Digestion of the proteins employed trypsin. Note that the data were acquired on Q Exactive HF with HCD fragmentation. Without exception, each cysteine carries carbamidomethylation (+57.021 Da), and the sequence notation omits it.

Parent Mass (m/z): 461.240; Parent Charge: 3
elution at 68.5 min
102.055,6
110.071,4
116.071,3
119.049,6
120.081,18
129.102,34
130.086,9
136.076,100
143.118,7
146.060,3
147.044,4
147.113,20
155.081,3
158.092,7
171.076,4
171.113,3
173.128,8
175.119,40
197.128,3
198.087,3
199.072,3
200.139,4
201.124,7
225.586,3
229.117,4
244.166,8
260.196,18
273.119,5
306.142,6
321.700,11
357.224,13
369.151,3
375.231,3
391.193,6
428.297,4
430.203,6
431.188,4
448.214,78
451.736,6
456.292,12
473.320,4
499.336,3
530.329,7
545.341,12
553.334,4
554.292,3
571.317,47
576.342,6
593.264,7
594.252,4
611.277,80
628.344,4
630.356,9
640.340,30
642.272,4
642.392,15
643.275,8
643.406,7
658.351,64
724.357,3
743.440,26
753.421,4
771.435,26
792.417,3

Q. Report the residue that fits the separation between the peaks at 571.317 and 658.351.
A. The spacing comes out at 87.034. That corresponds to serine (S), residue mass 87.032.

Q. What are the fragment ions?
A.
y1 175.119
y3 391.193
y4 448.214
y5 611.277
y5++ 306.142
y6 724.357
b3 357.224
b4 456.292
b5 571.317
b6 658.351
b7 771.435
y1-NH3 158.092
y2-NH3 273.119
y4-H2O 430.203
y4-NH3 431.188
y5-H2O 593.264
y5-NH3 594.252
b5-NH3 554.292
b6-H2O 640.340
b7-H2O 753.421
a4 428.297
a6 630.356
a7 743.440
internal SL-CO 173.128
internal SL 201.124
immonium Y 136.076

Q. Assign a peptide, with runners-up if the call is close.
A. {"RSLVDSLYGTDR": "secure, 99%"}